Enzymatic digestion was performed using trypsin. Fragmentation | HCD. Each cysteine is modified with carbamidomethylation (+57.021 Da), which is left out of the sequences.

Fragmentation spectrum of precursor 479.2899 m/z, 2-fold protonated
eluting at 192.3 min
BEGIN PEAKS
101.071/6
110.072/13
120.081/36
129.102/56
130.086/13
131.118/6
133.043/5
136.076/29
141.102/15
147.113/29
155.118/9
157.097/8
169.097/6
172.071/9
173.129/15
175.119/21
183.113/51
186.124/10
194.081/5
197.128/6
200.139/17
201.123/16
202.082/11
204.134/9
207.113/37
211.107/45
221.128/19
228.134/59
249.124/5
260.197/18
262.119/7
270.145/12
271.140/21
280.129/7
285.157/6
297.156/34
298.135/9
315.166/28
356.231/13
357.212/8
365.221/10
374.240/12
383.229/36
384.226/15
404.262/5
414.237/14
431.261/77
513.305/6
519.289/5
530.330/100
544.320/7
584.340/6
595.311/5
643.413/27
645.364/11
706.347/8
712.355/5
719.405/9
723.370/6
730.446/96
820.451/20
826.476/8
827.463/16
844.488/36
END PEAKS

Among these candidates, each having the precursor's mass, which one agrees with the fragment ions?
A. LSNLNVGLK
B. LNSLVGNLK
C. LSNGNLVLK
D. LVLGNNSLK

Candidate B, LNSLVGNLK. Totals of matched b and y ions: 7 for A, 11 for B, 6 for C and 3 for D.

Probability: 0.99
Fragment ions: 530.330: y5; 730.446: y7; 431.261: y4; 228.134: b2; 129.102: y1-18; 183.113: int. SL-18; 211.107: b2-17; 844.488: y8; 297.156: b3-18; 147.113: y1; 315.166: b3; 643.413: y6; 271.140: int. VGN; 260.197: y2; 200.139: a2; 201.123: int. SL; 827.463: y8-17; 173.129: int. SL-28; 384.226: int. LVGN; 414.237: y4-17; 130.086: y1-17; 356.231: y3-18; 374.240: y3; 202.082: int. NS; 172.071: int. GN; 826.476: y8-18; 157.097: int. VG; 357.212: y3-17; 285.157: int. GNL; 513.305: y5-17; 584.340: b6